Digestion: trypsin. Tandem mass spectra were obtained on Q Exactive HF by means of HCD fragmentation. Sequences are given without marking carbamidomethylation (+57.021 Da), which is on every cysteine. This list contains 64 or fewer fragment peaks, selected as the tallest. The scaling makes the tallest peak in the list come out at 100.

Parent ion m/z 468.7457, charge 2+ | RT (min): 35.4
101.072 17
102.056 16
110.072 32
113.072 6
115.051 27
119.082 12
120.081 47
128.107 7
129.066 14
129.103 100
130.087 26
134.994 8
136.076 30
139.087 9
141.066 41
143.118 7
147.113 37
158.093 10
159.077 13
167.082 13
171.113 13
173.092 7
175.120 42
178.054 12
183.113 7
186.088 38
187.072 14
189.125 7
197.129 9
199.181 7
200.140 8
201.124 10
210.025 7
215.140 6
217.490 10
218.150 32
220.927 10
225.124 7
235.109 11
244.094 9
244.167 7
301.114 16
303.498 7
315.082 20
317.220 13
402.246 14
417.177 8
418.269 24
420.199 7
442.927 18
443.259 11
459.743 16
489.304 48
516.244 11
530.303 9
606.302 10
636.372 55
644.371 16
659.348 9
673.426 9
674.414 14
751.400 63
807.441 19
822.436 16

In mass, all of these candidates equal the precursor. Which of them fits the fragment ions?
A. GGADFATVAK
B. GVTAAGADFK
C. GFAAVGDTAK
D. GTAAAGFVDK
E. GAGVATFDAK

Choose A, GGADFATVAK. In terms of matched b and y ions, the counts are 11 for A, 1 for B, 2 for C, 2 for D and 5 for E.

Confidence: 0.99
Annotation: 101.072: internal-GA-CO | 115.051: b2 | 120.081: immonium F | 129.066: internal-GA | 129.103: y1-H2O | 130.087: y1-NH3 | 143.118: internal-VA-CO | 147.113: y1 | 158.093: a3 | 159.077: internal-AD-CO | 171.113: internal-VA | 173.092: internal-AT | 186.088: b3 | 187.072: internal-AD | 200.140: y2-H2O | 201.124: y2-NH3 | 218.150: y2 | 244.094: internal-GAD | 301.114: b4 | 317.220: y3 | 418.269: y4 | 459.743: p-H2O++ | 489.304: y5 | 636.372: y6 | 751.400: y7 | 822.436: y8